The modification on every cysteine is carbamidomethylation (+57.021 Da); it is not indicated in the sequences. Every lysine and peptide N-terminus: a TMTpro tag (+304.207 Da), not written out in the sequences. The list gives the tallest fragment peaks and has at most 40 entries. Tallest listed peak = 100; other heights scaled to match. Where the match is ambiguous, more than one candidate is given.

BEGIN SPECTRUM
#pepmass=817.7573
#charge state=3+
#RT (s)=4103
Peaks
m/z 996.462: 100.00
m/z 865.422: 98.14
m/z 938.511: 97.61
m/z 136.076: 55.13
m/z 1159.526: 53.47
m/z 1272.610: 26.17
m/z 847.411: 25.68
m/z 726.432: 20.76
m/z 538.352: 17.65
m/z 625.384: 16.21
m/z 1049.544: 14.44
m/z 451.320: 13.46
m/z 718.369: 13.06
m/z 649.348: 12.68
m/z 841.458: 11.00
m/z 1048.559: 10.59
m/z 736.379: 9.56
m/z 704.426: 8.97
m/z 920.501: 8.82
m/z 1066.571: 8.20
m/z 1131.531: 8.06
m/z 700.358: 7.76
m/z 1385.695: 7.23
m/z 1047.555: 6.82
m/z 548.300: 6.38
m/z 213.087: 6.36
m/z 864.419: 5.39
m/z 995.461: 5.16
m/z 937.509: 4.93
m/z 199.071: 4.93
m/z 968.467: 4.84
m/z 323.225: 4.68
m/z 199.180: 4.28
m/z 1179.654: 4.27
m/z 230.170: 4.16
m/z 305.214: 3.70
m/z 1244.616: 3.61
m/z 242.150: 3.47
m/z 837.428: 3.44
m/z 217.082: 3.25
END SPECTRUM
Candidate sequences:
- GGETSEMYLIQPDTSSK: 99%
PTMs: only the fixed ones
Molecular formula: C93[13C]14H173N21[15N]4O37S
Theoretical neutral mass: 2450.2496 Da
Precursor error: +0.2 ppm
Explained intensity: 93%
Protein's organism: Rattus norvegicus
Precursor neutral mass: 2450.250 Da
Labelled peaks: 451.320: y(1) +K, 538.352: y(2) +S, 625.384: y(3) +S, 726.432: y(4) +T, 841.458: y(5) +D, 938.511: y(6) +P, 1066.571: y(7) +Q, 1179.654: y(8) +I, 548.300: b(3) +GGE, 649.348: b(4) +T, 736.379: b(5) +S, 865.422: b(6) +E, 996.462: b(7) +M, 1159.526: b(8) +Y, 1272.610: b(9) +L, 1385.695: b(10) +I, 920.501: y(6)-H2O, 1048.559: y(7)-H2O, 1049.544: y(7)-NH3, 718.369: b(5)-H2O, 847.411: b(6)-H2O, 837.428: a(6), 968.467: a(7), 1131.531: a(8), 1244.616: a(9), 199.071: int SE-H2O, 213.087: int PD, 217.082: int SE, 242.150: int IQ, 136.076: immonium Y, 305.214: intact tag

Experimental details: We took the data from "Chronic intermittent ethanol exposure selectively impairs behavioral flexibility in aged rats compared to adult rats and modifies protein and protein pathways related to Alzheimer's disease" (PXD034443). Sample organism: Rattus norvegicus. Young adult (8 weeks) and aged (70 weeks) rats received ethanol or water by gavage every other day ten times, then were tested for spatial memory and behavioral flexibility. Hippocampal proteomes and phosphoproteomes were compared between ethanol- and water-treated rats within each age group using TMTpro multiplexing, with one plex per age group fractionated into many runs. Conditions of this sample: material: hippocampus; time: young adult (8 weeks old at start); tmt mix: ethanol gavage and water gavage rats; fraction: 20. The digestion used trypsin. Spectrometer: Q Exactive HF.